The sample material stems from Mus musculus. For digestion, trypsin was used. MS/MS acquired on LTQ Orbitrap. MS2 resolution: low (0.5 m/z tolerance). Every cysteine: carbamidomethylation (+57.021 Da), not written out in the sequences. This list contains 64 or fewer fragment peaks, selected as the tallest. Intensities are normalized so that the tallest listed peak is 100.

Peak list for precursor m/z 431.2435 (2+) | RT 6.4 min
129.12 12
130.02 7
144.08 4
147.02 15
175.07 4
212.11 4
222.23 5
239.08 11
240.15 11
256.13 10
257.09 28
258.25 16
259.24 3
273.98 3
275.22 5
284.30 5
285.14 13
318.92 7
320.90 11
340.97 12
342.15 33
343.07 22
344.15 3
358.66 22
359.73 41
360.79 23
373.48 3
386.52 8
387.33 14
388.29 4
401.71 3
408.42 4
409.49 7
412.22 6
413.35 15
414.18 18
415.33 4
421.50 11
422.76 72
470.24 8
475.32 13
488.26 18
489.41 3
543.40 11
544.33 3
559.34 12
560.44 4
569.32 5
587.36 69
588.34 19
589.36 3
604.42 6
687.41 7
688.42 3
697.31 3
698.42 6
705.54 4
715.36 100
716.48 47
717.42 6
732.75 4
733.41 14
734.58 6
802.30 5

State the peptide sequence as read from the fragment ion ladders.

The uncharged mass of the precursor at m/z 431.2435 (2+) is 860.472 Da.

Reading the y ions from the C-terminus, with water plus a proton (19.018) as the start:
y1 147.02: +128.00 = K/Q
y2 275.22: +128.20 = K/Q
y4 475.32: +200.10 = perhaps A + E, or L/I + S, or T + V (order unknown)
y5 604.42: +129.10 = E
y6 705.54: +101.12 = T
Between the last y ion and the whole peptide (MH+): 155.94 = R

b series read N-terminus first; origin at a proton (1.007):
b? 387.33: +386.32 = an unresolved gap
b? 488.26: +100.93 = T
b? 587.36: +99.10 = V
b? 715.36: +128.00 = K/Q
Delta mass, final b ion to full peptide (MH+ minus water): 128.11 = K/Q

So the match is RTETVQK, and its mass works out to 860.472 Da. The ladders do not distinguish K from Q.

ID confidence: 98%
Ion assignments: {"a1 or y1-H2O": 129.12, "y1": 147.02, "b2-H2O": 240.15, "y2": 275.22, "b3": 387.33, "b3 isotope": 388.29, "b4-H2O": 470.24, "y4": 475.32, "b4": 488.26, "b4 isotope": 489.41, "a5": 559.34, "b5-H2O": 569.32, "b5": 587.36, "b5 isotope": 588.34, "y5": 604.42, "b6-H2O": 697.31, "b6-NH3": 698.42, "y6": 705.54, "b6": 715.36, "b6 isotope": 716.48}